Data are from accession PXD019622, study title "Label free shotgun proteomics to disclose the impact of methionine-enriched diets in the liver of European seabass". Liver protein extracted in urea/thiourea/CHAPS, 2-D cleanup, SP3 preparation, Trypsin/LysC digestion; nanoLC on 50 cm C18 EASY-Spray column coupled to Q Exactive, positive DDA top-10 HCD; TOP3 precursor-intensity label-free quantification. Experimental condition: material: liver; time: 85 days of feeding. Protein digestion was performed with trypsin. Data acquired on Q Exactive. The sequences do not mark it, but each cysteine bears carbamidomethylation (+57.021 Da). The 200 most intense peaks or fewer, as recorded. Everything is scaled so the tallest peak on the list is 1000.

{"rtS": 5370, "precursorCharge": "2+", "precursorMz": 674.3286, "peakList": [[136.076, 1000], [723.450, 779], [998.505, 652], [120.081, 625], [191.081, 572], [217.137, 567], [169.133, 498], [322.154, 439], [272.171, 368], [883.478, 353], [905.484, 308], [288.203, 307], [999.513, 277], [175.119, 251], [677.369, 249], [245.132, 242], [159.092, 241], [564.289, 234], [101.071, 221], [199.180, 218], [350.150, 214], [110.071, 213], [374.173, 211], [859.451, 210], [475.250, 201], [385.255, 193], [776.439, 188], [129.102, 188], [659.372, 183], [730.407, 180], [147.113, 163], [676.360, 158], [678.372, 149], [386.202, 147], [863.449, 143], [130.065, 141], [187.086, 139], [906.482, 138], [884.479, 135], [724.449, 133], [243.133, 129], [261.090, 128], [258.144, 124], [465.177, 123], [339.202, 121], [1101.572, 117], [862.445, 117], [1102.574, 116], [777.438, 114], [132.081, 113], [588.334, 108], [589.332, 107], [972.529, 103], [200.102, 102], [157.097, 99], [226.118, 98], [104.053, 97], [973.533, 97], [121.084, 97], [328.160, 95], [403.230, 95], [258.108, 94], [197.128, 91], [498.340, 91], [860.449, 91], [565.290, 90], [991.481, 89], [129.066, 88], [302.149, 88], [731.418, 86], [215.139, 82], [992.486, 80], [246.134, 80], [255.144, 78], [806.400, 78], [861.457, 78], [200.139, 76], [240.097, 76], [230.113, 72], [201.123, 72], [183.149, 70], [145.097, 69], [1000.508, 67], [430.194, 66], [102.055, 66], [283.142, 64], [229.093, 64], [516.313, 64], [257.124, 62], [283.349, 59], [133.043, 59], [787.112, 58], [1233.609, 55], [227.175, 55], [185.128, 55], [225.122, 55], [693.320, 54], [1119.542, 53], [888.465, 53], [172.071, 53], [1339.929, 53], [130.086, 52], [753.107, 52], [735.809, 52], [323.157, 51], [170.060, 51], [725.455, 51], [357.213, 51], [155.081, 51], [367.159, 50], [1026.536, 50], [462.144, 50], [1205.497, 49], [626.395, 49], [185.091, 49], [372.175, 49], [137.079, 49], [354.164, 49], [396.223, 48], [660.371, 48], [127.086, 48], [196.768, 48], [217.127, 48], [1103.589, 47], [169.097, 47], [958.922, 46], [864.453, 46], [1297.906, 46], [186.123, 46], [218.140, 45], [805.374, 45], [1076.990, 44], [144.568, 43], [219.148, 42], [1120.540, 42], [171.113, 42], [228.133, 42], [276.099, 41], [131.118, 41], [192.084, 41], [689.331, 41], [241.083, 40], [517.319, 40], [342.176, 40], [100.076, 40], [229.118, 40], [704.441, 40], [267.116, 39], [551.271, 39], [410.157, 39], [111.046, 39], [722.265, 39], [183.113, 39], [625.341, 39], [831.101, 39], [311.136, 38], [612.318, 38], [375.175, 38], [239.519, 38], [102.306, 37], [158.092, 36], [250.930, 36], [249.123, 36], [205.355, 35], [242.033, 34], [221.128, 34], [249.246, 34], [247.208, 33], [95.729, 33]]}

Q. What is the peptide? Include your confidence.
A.
- YWDCPQIIPR: 99%

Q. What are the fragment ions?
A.
  101.071 Q immonium
  133.043 C(cam) immonium
  136.076 Y immonium
  137.079 Y immonium+i
  158.092 y1-NH3
  159.092 W immonium
  175.119 y1
  255.144 y2-NH3
  272.171 y2
  322.154 a2
  323.157 a2+i
  339.202 int PQI
  350.150 b2
  385.255 y3
  462.144 int WDC
  465.177 b3
  498.340 y4
  626.395 y5
  722.265 b5
  723.450 y6
  724.449 y6+i
  725.455 y6+2i
  883.478 y7
  884.479 y7+i
  998.505 y8
  999.513 y8+i
  1000.508 y8+2i